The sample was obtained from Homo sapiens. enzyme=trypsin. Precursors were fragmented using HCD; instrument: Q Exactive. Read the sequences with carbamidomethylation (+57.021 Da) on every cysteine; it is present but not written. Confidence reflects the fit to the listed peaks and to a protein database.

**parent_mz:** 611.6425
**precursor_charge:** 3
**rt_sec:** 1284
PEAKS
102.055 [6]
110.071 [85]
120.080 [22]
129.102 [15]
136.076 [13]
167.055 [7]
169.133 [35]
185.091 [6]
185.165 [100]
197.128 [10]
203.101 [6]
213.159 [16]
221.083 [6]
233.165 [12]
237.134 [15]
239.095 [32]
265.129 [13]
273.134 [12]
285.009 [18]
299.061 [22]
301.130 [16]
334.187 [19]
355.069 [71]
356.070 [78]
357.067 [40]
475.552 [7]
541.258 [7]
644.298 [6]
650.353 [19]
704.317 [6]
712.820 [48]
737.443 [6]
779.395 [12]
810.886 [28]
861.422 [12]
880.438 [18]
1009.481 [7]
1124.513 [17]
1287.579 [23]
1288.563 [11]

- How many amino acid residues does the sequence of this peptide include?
  Peptide length = 15 residues.

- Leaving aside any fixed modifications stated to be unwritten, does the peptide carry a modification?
  Yes, it is modified: a heavy SILAC label on R13 and a heavy SILAC label on K15.

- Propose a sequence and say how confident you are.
  LVPVHYDETEAER(+10)EK(+8)
Confidence in the match: secure

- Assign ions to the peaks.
  102.06: imm(E) | 110.07: imm(H) | 136.08: imm(Y) | 169.13: int VP-28 | 185.17: a2 | 197.13: int VP | 213.16: b2 | 237.13: int VH | 273.13: int HY-28 | 301.13: int HY | 334.19: int PVH | 644.30: y10(2+) | 650.35: y5 | 704.32: y11-17(2+) | 712.82: y11(2+) | 779.40: y6 | 810.89: y13(2+) | 880.44: y7 | 1009.48: y8 | 1124.51: y9 | 1287.58: y10

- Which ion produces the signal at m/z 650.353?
  m/z 650.353 is due to y5, that is, the last 5 residues (AEREK), charge 1+.

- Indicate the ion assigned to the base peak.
  What appears at m/z 185.165 is a2, namely the first 2 residues (LV), charge 1+, minus CO.

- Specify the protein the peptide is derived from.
  Neuroguidin (NGDN, Q8NEJ9), residues 176 to 190.

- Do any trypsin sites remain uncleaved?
  No.